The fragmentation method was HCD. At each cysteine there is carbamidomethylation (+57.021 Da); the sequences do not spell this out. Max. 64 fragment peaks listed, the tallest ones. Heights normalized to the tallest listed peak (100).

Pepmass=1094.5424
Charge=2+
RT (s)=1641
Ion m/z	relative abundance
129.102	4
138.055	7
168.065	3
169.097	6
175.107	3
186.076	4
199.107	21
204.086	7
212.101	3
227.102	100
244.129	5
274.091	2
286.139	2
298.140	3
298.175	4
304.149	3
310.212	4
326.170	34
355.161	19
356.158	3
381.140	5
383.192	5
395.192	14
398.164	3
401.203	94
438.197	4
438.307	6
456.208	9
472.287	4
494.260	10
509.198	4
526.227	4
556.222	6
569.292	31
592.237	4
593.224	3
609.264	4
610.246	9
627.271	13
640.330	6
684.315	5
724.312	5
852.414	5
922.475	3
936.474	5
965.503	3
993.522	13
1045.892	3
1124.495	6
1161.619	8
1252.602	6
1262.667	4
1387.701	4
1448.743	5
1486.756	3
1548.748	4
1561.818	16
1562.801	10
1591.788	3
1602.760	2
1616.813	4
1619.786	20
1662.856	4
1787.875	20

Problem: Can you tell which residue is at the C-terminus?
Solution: G, that is, glycine.

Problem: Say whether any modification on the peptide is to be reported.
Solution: Negative.

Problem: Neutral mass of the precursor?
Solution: Result 2187.070 Da; calc: (m/z − 1.00728) × 2.

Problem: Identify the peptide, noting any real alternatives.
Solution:
1) GNPEQTPVLKPEEEAPAPEVG, 99%

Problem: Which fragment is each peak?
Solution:
int. AP 169.097
y2 175.107
int. TP 199.107
int. NP 212.101
int. PE 227.102
y3-H2O 286.139
int. EAP 298.140
int. TPV 298.175
y3 304.149
int. PVL 310.212
int. PEV 326.170
int. PEQ 355.161
b4-NH3 381.140
y4-H2O 383.192
int. PAPE 395.192
b4 398.164
y4 401.203
int. PVLK 438.307
int. PEQT 456.208
int. PAPEV 494.260
b5-NH3 509.198
b5 526.227
int. PEEEA 556.222
y6 569.292
b6-H2O 609.264
b6-NH3 610.246
b6 627.271
y7 640.330
b9 936.474
y11 1124.495
b11 1161.619
y12 1252.602
b14 1548.748
y15 1561.818
a15 1591.788
b15-NH3 1602.760
b15 1619.786
y16 1662.856
b17 1787.875